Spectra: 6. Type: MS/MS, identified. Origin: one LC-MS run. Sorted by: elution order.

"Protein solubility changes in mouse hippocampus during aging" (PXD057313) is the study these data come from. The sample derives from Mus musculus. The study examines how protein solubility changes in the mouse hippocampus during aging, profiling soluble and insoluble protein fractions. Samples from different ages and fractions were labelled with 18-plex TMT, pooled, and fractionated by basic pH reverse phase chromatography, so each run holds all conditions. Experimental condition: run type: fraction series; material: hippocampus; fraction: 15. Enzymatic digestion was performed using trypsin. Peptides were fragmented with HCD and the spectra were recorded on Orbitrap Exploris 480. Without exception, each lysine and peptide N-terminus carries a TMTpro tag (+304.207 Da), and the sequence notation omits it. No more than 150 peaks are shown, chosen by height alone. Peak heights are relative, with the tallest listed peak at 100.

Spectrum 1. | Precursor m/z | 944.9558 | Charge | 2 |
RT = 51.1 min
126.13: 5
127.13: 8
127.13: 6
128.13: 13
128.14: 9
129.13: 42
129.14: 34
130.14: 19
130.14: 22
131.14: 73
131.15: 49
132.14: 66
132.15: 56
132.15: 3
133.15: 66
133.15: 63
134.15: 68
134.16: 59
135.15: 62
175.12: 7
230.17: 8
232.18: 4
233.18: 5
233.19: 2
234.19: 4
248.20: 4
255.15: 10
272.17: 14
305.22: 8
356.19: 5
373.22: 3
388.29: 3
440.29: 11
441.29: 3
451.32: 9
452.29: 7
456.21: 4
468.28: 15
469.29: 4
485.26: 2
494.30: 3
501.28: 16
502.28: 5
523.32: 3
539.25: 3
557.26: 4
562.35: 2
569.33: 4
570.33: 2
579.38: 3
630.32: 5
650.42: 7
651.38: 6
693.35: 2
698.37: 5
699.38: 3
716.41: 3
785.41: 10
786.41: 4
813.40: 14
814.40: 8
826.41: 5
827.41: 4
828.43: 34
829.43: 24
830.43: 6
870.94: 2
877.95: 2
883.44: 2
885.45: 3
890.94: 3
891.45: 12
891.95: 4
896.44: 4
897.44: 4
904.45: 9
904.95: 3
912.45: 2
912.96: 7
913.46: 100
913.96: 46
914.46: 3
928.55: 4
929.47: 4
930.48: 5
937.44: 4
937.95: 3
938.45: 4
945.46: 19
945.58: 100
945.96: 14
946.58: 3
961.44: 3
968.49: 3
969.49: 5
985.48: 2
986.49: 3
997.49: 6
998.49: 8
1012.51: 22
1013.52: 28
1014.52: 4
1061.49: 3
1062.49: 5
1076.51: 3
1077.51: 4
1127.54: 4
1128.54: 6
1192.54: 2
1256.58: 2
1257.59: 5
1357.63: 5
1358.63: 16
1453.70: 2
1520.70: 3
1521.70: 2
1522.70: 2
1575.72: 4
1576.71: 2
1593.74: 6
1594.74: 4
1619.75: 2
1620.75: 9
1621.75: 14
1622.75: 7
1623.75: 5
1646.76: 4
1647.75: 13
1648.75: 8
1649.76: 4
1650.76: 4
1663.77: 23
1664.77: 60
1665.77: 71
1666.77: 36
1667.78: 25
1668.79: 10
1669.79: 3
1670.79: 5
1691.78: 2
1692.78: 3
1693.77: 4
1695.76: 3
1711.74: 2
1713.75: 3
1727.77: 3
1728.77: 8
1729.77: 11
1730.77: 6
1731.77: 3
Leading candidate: YTEDM(+15.99)TPTEQTPR
Estimated probability: 99%
Could also be: none close
Assignments: reporter ion 131.14; reporter ion 134.15; reporter ion 132.14; reporter ion 133.15; reporter ion 133.15; reporter ion 135.15; reporter ion 134.16; reporter ion 132.15; reporter ion 131.15; reporter ion 129.13; y7+ 828.43; reporter ion 129.14; y7+ isotope 829.43; reporter ion 130.14; y9-CH4SO+ 1012.51; reporter ion 130.14; y4+ 501.28; b1+ 468.28; b4+ 813.40; y2+ 272.17; reporter ion 128.13; a1+ 440.29; a4+ 785.41; y2-NH3+ 255.15; reporter ion 128.14; reporter ion 127.13; intact tag 305.22; b4+ isotope 814.40; precursor-CH4SO++ 912.96; y1+ 175.12; reporter ion 127.13; b6-CH4SO+ 997.49; y7+ 2nd isotope 830.43; y3-NH3+ 356.19; y4+ isotope 502.28; b3+ 698.37; y5+ 630.32; reporter ion 126.13; y8+ isotope 930.48; y12-CH4SO+ 1357.63; b1+ isotope 469.29; b5-CH4SO+ isotope 897.44; b5-CH4SO+ 896.44; y8+ 929.47; a4+ isotope 786.41; y10-CH4SO+ 1127.54; b2+ 569.33; y3+ 373.22; reporter ion 132.15; b3+ isotope 699.38; b6+ 1061.49; a1+ isotope 441.29; y9+ 1076.51; y8-NH3+ 912.45; y11-CH4SO+ 1256.58; b2+ isotope 570.33

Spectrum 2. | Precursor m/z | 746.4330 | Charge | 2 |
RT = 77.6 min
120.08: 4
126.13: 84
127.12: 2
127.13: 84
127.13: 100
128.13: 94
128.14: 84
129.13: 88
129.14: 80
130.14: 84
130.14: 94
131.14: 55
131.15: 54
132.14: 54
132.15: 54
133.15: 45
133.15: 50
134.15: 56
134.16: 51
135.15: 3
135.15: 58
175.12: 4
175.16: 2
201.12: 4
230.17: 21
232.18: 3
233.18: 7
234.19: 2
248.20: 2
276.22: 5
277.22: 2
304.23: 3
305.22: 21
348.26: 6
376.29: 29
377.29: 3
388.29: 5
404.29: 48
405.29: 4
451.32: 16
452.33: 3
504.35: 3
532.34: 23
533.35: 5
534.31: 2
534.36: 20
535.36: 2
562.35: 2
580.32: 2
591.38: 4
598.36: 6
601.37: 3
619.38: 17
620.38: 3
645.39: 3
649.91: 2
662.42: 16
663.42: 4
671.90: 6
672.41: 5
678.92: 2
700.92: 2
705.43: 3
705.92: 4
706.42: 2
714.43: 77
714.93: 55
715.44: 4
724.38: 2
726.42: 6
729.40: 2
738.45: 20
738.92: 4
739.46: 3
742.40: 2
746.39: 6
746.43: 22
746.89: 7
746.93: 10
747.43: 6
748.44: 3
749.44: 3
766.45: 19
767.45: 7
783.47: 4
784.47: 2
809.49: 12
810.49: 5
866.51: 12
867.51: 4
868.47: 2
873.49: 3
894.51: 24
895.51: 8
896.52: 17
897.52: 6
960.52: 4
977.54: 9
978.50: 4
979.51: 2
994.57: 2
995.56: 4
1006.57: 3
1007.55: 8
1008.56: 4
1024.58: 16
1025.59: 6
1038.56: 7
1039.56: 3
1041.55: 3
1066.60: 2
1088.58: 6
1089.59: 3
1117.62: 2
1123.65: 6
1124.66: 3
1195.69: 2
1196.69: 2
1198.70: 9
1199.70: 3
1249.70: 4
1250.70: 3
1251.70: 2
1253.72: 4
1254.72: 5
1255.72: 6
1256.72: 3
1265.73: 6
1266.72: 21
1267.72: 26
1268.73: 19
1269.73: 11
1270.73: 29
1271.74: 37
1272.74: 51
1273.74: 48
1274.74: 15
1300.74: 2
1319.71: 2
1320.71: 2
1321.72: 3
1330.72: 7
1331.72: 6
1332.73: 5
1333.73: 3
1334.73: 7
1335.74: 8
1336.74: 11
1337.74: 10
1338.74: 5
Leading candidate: VQSFQM(+15.99)K
Estimated probability: 99%
Could also be: none close
Assignments: reporter ion 127.13; reporter ion 128.13; reporter ion 130.14; reporter ion 129.13; reporter ion 130.14; reporter ion 128.14; reporter ion 126.13; reporter ion 127.13; reporter ion 129.14; precursor-CH4SO++ 714.43; reporter ion 135.15; reporter ion 134.15; precursor-CH4SO++ isotope 714.93; reporter ion 131.14; reporter ion 132.15; reporter ion 131.15; reporter ion 132.14; reporter ion 134.16; reporter ion 133.15; b1+ 404.29; reporter ion 133.15; a1+ 376.29; b5+ 894.51; b2+ 532.34; precursor++ 746.43; intact tag 305.22; a4+ 738.45; y2-CH4SO+ 534.36; b4+ 766.45; b3+ 619.38; y5-CH4SO+ 896.52; y6-CH4SO+ 1024.58; y3-CH4SO+ 662.42; y1+ 451.32; y4-CH4SO+ 809.49; a5+ 866.51; precursor++ isotope 746.93; b6-CH4SO+ 977.54; b5+ isotope 895.51; b4+ isotope 767.45; y5-CH4SO+ isotope 897.52; y6+ 1088.58; y2+ 598.36; y6-CH4SO+ isotope 1025.59; y3+ 726.42; precursor++ 2nd isotope 747.43; y4-CH4SO+ isotope 810.49; b2+ isotope 533.35; y5+ 960.52; a3+ 591.38; y3-CH4SO+ isotope 663.42; a5+ isotope 867.51; imm(F) 120.08; b1+ isotope 405.29; precursor-CH4SO++ 2nd isotope 715.44; a4+ isotope 739.46; b3-H2O+ 601.37; a1+ isotope 377.29; reporter ion 135.15; a2+ 504.35; b6+ 1041.55; y1+ isotope 452.33; b3+ isotope 620.38; y4+ 873.49; y6+ isotope 1089.59; y2-CH4SO+ isotope 535.36; reporter ion 127.12

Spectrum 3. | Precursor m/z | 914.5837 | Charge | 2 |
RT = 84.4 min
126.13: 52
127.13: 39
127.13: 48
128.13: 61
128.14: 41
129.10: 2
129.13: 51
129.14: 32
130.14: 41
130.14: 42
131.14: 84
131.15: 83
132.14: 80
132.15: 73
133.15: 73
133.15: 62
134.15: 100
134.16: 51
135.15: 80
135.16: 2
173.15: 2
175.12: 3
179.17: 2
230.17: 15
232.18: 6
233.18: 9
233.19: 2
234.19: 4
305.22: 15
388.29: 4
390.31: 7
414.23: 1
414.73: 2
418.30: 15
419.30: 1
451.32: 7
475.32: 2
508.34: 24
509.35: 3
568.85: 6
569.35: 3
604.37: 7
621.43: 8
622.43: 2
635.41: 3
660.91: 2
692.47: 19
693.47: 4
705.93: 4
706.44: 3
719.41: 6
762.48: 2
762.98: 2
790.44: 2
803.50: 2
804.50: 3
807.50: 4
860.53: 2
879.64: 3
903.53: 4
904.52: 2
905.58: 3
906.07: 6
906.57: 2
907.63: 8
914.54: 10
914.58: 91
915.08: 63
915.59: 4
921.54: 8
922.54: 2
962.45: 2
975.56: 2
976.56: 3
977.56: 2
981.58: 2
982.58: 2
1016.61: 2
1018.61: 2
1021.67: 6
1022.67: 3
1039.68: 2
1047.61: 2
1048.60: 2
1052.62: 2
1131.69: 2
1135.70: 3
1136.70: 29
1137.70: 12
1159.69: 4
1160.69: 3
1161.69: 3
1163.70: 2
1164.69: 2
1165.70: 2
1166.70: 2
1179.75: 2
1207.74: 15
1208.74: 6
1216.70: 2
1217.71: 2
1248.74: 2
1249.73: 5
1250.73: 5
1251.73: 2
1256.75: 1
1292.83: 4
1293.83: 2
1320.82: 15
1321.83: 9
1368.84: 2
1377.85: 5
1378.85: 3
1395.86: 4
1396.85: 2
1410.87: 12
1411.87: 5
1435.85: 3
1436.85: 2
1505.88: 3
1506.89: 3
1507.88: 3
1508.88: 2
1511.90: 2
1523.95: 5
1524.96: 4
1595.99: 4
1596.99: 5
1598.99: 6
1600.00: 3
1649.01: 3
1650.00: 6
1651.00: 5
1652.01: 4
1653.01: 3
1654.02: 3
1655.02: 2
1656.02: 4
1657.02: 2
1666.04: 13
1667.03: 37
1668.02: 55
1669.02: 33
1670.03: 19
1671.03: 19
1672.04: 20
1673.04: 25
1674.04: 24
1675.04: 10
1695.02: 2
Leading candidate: IGKNDAIGK
Estimated probability: 99%
Could also be: none close
Assignments: reporter ion 134.15; precursor++ 914.58; reporter ion 131.14; reporter ion 131.15; reporter ion 132.14; reporter ion 135.15; reporter ion 133.15; reporter ion 132.15; precursor++ isotope 915.08; reporter ion 133.15; reporter ion 128.13; reporter ion 126.13; reporter ion 134.16; reporter ion 129.13; reporter ion 127.13; reporter ion 130.14; reporter ion 130.14; reporter ion 128.14; reporter ion 127.13; reporter ion 129.14; b5+ 1136.70; y2+ 508.34; y4+ 692.47; b1+ 418.30; b6+ 1207.74; intact tag 305.22; b7+ 1320.82; b5+ isotope 1137.70; y8+ 1410.87; b7+ isotope 1321.83; b3+ 907.63; y3+ 621.43; y6+ 921.54; b6++ 604.37; y1+ 451.32; a1+ 390.31; b4+ 1021.67; precursor-NH3++ 906.07; b5++ 568.85; b6+ isotope 1208.74; internal-GKND 719.41; b8+ 1377.85; y8+ isotope 1411.87; y6-H2O+ 903.53; a7+ 1292.83; y4+ isotope 693.47; y8++ 705.93; y5+ 807.50; precursor++ 2nd isotope 915.59; a3+ 879.64; y8++ isotope 706.44; y2+ isotope 509.35; b8+ isotope 1378.85; b5++ isotope 569.35; b4+ isotope 1022.67; precursor-H2O++ 905.58; a6+ 1179.75; b7++ 660.91; precursor-NH3++ isotope 906.57; b2+ 475.32; y6+ isotope 922.54; y3+ isotope 622.43; y6-NH3+ 904.52; a7+ isotope 1293.83; reporter ion 135.16; b1+ isotope 419.30

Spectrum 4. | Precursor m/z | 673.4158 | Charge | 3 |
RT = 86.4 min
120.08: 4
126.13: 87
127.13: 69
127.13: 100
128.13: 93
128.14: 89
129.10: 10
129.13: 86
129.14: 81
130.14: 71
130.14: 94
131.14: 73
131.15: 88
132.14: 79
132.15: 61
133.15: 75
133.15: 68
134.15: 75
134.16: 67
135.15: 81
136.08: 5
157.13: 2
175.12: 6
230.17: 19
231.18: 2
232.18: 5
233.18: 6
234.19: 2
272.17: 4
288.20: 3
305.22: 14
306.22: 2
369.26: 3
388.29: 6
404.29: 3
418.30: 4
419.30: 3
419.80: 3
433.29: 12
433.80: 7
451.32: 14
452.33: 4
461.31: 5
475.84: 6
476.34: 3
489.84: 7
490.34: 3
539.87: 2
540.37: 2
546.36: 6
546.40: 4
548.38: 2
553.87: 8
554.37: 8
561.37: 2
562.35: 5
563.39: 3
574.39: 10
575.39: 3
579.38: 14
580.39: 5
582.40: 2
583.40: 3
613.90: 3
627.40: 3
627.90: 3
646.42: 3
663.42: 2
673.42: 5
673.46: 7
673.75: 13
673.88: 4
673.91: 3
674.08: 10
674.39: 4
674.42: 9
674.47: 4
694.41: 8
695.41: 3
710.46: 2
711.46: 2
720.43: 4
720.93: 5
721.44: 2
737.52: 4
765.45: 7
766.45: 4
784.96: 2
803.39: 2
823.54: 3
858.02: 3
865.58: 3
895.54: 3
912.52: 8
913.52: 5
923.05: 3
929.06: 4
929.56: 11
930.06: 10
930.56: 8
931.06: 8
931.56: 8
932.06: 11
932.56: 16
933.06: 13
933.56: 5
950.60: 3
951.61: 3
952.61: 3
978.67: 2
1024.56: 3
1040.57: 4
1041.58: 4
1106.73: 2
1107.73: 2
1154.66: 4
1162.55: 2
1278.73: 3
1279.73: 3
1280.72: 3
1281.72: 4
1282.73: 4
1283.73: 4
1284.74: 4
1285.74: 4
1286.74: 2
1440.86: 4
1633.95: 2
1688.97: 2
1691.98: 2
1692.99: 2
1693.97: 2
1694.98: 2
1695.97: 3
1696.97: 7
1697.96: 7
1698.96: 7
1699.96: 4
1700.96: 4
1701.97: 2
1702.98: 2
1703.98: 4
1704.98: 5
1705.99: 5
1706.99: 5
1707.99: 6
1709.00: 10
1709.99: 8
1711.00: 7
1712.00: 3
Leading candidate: KQIQFADQK
Estimated probability: 99%
Could also be: none close
Assignments: reporter ion 127.13; reporter ion 130.14; reporter ion 128.13; reporter ion 128.14; reporter ion 131.15; reporter ion 126.13; reporter ion 129.13; reporter ion 129.14; reporter ion 135.15; reporter ion 132.14; reporter ion 134.15; reporter ion 133.15; reporter ion 131.14; reporter ion 130.14; reporter ion 127.13; reporter ion 133.15; reporter ion 134.16; reporter ion 132.15; y1+ 451.32; y2+ 579.38; intact tag 305.22; precursor+++ isotope 673.75; b2++ 433.29; precursor+++ 2nd isotope 674.08; precursor+++ 3rd isotope 674.42; b4++ 553.87; y3+ 694.41; b4++ isotope 554.37; y5+ 912.52; b3++ 489.84; y4+ 765.45; b2++ isotope 433.80; precursor+++ 673.42; y2+ isotope 580.39; b7++ isotope 720.93; y2-NH3+ 562.35; y5+ isotope 913.52; y8+ isotope 1282.73; imm(F) 120.08; y1+ isotope 452.33; y8+ 3rd isotope 1284.74; y4+ isotope 766.45; b7++ 720.43; y8+ 2nd isotope 1283.73; y6+ isotope 1041.58; y6+ 1040.57; b1+ 737.52; y8+ 1281.72; b1++ 369.26; b3++ isotope 490.34; y3+ isotope 695.41; b5++ 627.40; b2+ 865.58; b5++ isotope 627.90; b4+ 1106.73; b4+ isotope 1107.73; b3+ 978.67; b7++ 2nd isotope 721.44; y2-H2O+ 561.37; intact tag isotope 306.22

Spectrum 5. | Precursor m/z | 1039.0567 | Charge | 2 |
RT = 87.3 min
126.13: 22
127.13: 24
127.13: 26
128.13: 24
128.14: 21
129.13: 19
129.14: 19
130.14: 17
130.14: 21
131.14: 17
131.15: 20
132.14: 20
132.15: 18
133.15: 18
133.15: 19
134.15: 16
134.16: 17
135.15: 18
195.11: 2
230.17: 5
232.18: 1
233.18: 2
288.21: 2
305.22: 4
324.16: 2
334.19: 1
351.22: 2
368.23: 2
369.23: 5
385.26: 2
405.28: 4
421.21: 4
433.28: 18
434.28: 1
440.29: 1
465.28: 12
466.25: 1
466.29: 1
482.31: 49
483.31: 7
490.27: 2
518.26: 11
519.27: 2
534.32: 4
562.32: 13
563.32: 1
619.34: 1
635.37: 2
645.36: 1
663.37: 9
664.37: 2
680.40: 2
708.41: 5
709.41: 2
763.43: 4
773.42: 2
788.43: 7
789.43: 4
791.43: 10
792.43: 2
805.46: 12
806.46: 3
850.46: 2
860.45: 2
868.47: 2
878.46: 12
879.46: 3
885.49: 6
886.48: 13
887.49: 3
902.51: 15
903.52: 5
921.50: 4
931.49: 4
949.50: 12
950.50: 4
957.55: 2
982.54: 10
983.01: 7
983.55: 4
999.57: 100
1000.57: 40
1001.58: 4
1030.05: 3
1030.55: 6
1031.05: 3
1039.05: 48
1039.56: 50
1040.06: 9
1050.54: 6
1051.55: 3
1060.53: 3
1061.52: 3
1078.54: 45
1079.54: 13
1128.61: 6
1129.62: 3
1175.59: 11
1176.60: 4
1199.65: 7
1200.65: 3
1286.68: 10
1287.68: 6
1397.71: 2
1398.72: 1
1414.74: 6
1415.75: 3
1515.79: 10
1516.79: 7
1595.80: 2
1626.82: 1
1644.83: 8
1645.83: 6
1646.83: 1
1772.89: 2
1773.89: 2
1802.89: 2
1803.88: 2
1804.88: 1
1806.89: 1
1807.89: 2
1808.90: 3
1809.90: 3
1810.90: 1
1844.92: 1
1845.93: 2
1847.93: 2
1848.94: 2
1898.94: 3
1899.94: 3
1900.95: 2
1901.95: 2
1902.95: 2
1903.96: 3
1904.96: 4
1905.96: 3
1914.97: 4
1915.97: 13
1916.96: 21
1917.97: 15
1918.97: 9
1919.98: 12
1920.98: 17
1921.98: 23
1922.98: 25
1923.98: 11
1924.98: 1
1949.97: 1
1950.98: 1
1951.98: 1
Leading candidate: QETQSAEPPPPEPPRI
Estimated probability: 99%
Could also be: none close
Assignments: y9+ 999.57; precursor++ isotope 1039.56; y4+ 482.31; precursor++ 1039.05; b7+ 1078.54; y9+ isotope 1000.57; reporter ion 127.13; reporter ion 128.13; reporter ion 127.13; reporter ion 126.13; reporter ion 130.14; reporter ion 128.14; reporter ion 131.15; reporter ion 132.14; reporter ion 129.14; reporter ion 129.13; reporter ion 133.15; reporter ion 133.15; reporter ion 132.15; reporter ion 135.15; b1+ 433.28; reporter ion 134.16; reporter ion 130.14; reporter ion 131.14; reporter ion 134.15; y8+ 902.51; b2+ 562.32; b7+ isotope 1079.54; b6+ 949.50; b5+ 878.46; y4-NH3+ 465.28; y7+ 805.46; internal-PPPPE 518.26; b8+ 1175.59; y14+ 1515.79; y12+ 1286.68; b4+ 791.43; y9-NH3+ 982.54; b3+ 663.37; precursor++ 2nd isotope 1040.06; y15+ 1644.83; y14+ isotope 1516.79; y4+ isotope 483.31; y7-NH3+ 788.43; y11+ 1199.65; y12+ isotope 1287.68; y10+ 1128.61; a7+ 1050.54; y15+ isotope 1645.83; y8-NH3+ 885.49; precursor-NH3++ 1030.55; y13+ 1414.74; y6+ 708.41; y8+ isotope 903.52; b6-H2O+ 931.49; internal-EPPP 421.21; a2+ 534.32; intact tag 305.22; b6+ isotope 950.50; b8+ isotope 1176.60; a1+ 405.28; a6+ 921.50; y9-NH3+ isotope 983.55; y7-NH3+ isotope 789.43; a4+ 763.43; y9+ 2nd isotope 1001.58; y13+ isotope 1415.75; b7-H2O+ 1060.53; b5+ isotope 879.46; y10+ isotope 1129.62; precursor-H2O++ 1030.05; y11+ isotope 1200.65; b7-NH3+ 1061.52; y7+ isotope 806.46; a7+ isotope 1051.55; precursor-NH3++ isotope 1031.05; b5-H2O+ 860.45; b14-NH3+ isotope 1773.89; a5+ 850.46; b4+ isotope 792.43; b14-NH3+ 1772.89; a3+ 635.37; internal-PPR 351.22; y3-NH3+ 368.23; y2+ 288.21; b4-H2O+ 773.42; b3+ isotope 664.37; y13-NH3+ 1397.71; b12+ 1595.80; internal-EPP 324.16; internal-PP 195.11; internal-PPPPE isotope 519.27; y6+ isotope 709.41; y3+ 385.26; y4-NH3+ isotope 466.29; b2+ isotope 563.32; b1+ isotope 434.28; y15+ 2nd isotope 1646.83; y15-H2O+ 1626.82; y13-NH3+ isotope 1398.72; b3-H2O+ 645.36

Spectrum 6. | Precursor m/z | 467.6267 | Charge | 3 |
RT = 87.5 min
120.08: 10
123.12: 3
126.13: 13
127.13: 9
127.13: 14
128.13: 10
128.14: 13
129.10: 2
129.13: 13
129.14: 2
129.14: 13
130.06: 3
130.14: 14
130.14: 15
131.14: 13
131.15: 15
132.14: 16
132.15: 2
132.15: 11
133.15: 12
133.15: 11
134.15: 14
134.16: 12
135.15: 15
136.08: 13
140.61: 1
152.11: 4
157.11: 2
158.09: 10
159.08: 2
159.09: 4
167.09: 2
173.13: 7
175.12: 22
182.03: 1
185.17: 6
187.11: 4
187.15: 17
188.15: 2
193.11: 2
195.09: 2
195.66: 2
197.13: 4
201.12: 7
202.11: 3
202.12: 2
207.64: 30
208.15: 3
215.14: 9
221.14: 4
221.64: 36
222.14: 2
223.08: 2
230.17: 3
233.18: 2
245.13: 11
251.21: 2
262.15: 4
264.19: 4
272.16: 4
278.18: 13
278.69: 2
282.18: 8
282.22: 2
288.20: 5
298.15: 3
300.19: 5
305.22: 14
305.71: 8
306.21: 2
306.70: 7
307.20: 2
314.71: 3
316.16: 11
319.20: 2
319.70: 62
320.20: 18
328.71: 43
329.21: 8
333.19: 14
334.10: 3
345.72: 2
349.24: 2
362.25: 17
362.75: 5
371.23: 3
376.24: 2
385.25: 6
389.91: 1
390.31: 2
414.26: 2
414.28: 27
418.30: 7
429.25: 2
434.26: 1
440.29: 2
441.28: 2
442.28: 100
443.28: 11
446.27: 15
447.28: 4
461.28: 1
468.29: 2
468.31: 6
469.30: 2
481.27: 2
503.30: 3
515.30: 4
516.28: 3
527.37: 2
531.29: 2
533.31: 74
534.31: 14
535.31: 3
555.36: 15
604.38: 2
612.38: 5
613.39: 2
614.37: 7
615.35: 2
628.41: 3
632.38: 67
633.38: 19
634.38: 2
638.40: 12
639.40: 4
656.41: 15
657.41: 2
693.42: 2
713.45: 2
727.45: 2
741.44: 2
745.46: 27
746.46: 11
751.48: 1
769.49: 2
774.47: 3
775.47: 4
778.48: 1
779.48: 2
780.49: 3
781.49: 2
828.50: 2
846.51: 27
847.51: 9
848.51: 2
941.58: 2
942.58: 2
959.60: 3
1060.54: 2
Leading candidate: HLTIVSLASR
Estimated probability: 99%
Could also be: none close
Assignments: b1+ 442.28; y5+ 533.31; y6+ 632.38; b3-H2O++ 319.70; b3++ 328.71; b1++ 221.64; y8+ 846.51; a1+ 414.28; y7+ 745.46; y1+ 175.12; y6+ isotope 633.38; b3-H2O++ isotope 320.20; internal-LT-CO 187.15; reporter ion 132.14; reporter ion 130.14; b3+ 656.41; b2+ 555.36; reporter ion 135.15; y4+ 446.27; reporter ion 131.15; y3+ 333.19; reporter ion 134.15; reporter ion 130.14; y5+ isotope 534.31; intact tag 305.22; reporter ion 127.13; reporter ion 129.14; reporter ion 131.14; reporter ion 129.13; reporter ion 128.14; reporter ion 126.13; b2++ 278.18; reporter ion 133.15; b3-H2O+ 638.40; reporter ion 134.16; reporter ion 133.15; b1+ isotope 443.28; y7+ isotope 746.46; y2-NH3+ 245.13; y3-NH3+ 316.16; reporter ion 132.15; y1-NH3+ 158.09; reporter ion 128.13; internal-LT 215.14; y8+ isotope 847.51; reporter ion 127.13; b3++ isotope 329.21; internal-IVS-H2O 282.18; y6-H2O+ 614.37; internal-SL-CO 173.13; internal-SL 201.12; b4++ 385.25; internal-IVS 300.19; y2+ 262.15; internal-LT-H2O 197.13; internal-SLA 272.16; internal-VS 187.11; y5-H2O+ 515.30; b3-H2O+ isotope 639.40; y4+ isotope 447.28; internal-VSLA 371.23; y5-NH3+ 516.28; y9+ 959.60; a3+ 628.41; y5+ 2nd isotope 535.31; y6+ 2nd isotope 634.38; internal-AS 159.08; b4+ 769.49; b2++ isotope 278.69; b3+ isotope 657.41; a2+ 527.37; y6-NH3+ 615.35; y1-H2O+ 157.11; internal-LT-CO isotope 188.15; reporter ion 132.15; b6-H2O++ 469.30; y9-H2O+ 941.58; y7-H2O+ 727.45; y9-H2O+ isotope 942.58; y8-H2O+ 828.50; y8+ 2nd isotope 848.51; b1++ isotope 222.14; y4-NH3+ 429.25; b4-H2O++ 376.24; reporter ion 129.14; b4-H2O+ 751.48